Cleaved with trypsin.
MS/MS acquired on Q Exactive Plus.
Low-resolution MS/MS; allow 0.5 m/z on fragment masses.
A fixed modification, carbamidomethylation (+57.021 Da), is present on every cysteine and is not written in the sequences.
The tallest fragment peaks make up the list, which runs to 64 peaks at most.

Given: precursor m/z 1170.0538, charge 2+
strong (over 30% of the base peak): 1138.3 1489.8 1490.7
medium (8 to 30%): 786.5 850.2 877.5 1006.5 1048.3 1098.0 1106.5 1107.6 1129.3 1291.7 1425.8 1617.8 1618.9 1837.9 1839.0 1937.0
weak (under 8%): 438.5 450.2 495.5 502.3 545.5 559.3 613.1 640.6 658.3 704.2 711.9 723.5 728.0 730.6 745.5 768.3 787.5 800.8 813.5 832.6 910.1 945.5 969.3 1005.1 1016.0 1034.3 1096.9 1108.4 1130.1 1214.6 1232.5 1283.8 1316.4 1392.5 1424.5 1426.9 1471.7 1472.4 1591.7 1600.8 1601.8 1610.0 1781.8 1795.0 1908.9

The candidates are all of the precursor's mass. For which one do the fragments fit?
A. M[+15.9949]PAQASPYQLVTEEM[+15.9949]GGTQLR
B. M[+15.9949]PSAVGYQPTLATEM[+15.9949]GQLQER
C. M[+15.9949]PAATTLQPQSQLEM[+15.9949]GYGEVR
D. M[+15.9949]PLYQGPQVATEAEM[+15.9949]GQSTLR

B, that is, M[+15.9949]PSAVGYQPTLATEM[+15.9949]GQLQER.

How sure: 99%
Labelled peaks: b5 = 502.3, b6 = 559.3, y6 = 730.6, y13++ = 745.5, b8-H2O = 832.6, y7 = 877.5, y8 = 1006.5, y19++ = 1048.3, y9 = 1107.6, y9 M+1 = 1108.4, b12-H2O = 1214.6, b12 = 1232.5, y11 = 1291.7, y13-H2O = 1471.7, y13 = 1489.8, y13 M+1 = 1490.7, y14-NH3 = 1600.8, y14-NH3 M+1 = 1601.8, y14 = 1617.8, y14 M+1 = 1618.9, b17 = 1795.0, y16 = 1837.9, y16 M+1 = 1839.0, y17 = 1937.0